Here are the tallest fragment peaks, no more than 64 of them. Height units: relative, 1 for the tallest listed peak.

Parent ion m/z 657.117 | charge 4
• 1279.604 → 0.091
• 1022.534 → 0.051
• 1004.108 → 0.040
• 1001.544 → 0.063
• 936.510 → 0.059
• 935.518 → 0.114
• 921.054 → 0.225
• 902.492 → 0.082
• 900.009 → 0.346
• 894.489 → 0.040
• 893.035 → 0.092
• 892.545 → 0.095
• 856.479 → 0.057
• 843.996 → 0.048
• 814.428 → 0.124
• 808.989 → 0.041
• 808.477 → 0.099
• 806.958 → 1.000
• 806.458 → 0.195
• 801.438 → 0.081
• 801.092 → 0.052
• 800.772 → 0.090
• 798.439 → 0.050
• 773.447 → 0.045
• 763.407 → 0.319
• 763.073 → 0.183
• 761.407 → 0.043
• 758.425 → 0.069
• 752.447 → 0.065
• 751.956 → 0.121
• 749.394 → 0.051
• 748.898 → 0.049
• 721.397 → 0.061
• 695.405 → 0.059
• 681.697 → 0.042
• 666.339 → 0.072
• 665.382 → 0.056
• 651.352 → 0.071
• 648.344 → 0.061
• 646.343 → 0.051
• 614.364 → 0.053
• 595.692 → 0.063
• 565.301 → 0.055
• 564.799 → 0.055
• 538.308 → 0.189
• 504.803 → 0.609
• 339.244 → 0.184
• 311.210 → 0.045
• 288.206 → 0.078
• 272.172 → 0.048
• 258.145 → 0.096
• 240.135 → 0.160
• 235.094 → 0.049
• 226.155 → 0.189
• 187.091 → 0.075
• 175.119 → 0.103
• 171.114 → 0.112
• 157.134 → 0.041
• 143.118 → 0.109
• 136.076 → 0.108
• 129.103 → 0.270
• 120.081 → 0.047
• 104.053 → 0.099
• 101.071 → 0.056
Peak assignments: 104.05 [M immonium]; 120.08 [F immonium]; 136.08 [Y immonium]; 175.12 [y1]; 226.16 [b2]; 288.21 [y2]; 339.24 [b3]; 504.80 [y9^2+]; 681.70 [y18^3+]; 748.90 [y13^2+]; 749.39 [y13^2+ isotope]; 763.07 [y20^3+]; 763.41 [y20^3+ isotope]; 800.77 [y21^3+]; 894.49 [y15^2+]; 1001.54 [b9]
Sequences that fit:
- PKIPFGPTYKEMLDPGRIAPEIR (90%)
Chemical formula: C121H193N31O32S; Calculated monoisotopic mass: 2624.4149 Da; Cleavages seen: 9 of 22; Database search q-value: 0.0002; Protein match: Cysteine synthase (DEACI_0293, A0A8S0X182); Position in protein: 2-24; Observed mass: 2624.439 Da; Order taken from the database: P1-K2, P4-F5, G6-T8, E11-D14, P15-E21

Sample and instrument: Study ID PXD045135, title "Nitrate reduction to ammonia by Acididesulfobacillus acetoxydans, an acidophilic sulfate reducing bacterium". Source species: Acididesulfobacillus acetoxydans. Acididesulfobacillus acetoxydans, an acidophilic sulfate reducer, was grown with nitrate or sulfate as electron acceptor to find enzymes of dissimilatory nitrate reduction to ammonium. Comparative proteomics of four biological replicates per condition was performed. Recorded for this sample: strain: DSM 29876; material: cells; medium: anoxic basal medium with glycerol and yeast extract; time: mid-exponential phase; treatment: sulfate as electron acceptor (20 mM sulfate). Proteolysis: trypsin. Recorded with HCD fragmentation (instrument: Orbitrap Exploris 480).